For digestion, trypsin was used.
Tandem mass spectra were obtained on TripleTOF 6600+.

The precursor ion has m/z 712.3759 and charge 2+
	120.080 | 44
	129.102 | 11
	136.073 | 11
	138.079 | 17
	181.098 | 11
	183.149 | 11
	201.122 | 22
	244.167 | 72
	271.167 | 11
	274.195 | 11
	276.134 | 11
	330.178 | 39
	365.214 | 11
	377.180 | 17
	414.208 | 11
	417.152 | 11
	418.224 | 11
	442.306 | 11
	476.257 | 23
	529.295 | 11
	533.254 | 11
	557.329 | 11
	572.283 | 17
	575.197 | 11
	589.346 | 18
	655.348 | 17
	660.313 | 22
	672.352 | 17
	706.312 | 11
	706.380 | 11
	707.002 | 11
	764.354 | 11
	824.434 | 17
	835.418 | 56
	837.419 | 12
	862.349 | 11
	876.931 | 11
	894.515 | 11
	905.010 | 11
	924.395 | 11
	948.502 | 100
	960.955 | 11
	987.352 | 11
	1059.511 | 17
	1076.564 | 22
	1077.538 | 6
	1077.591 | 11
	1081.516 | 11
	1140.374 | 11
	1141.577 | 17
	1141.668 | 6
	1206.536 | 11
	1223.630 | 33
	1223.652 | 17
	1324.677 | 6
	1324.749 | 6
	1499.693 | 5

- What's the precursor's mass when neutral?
  1422.737 Da = 2 × (m/z − 1.00728).

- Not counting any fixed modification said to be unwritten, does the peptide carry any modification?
  None.

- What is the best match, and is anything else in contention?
  * VTFQLYDDVVPK (99%)

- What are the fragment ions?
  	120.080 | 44 F immonium
	129.102 | 11 y1-H2O
	136.073 | 11 Y immonium
	138.079 | 17 ?
	181.098 | 11 ?
	183.149 | 11 ?
	201.122 | 22 b2
	244.167 | 72 y2
	271.167 | 11 ?
	274.195 | 11 ?
	276.134 | 11 int(FQ)
	330.178 | 39 b3-H2O
	365.214 | 11 ?
	377.180 | 17 int(TFQ)
	414.208 | 11 ?
	417.152 | 11 ?
	418.224 | 11 ?
	442.306 | 11 y4
	476.257 | 23 b4
	529.295 | 11 ?
	533.254 | 11 ?
	557.329 | 11 y5
	572.283 | 17 ?
	575.197 | 11 ?
	589.346 | 18 b5
	655.348 | 17 ?
	660.313 | 22 ?
	672.352 | 17 y6
	706.312 | 11 ?
	706.380 | 11 ?
	707.002 | 11 ?
	764.354 | 11 ?
	824.434 | 17 ?
	835.418 | 56 y7
	837.419 | 12 ?
	862.349 | 11 ?
	876.931 | 11 ?
	894.515 | 11 ?
	905.010 | 11 ?
	924.395 | 11 ?
	948.502 | 100 y8
	960.955 | 11 ?
	987.352 | 11 ?
	1059.511 | 17 ?
	1076.564 | 22 y9
	1077.538 | 6 ?
	1077.591 | 11 ?
	1081.516 | 11 b9
	1140.374 | 11 ?
	1141.577 | 17 ?
	1141.668 | 6 ?
	1206.536 | 11 ?
	1223.630 | 33 y10
	1223.652 | 17 ?
	1324.677 | 6 y11
	1324.749 | 6 ?
	1499.693 | 5 ?

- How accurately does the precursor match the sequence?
  Theory gives m/z 712.3770; the error is then -1.6 ppm.

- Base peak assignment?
  mz=948.502; ion=y8; description=the last 8 residues (LYDDVVPK), charge 1+

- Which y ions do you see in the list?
  y2, y4, y5, y6, y7, y8, y9, y10 and y11.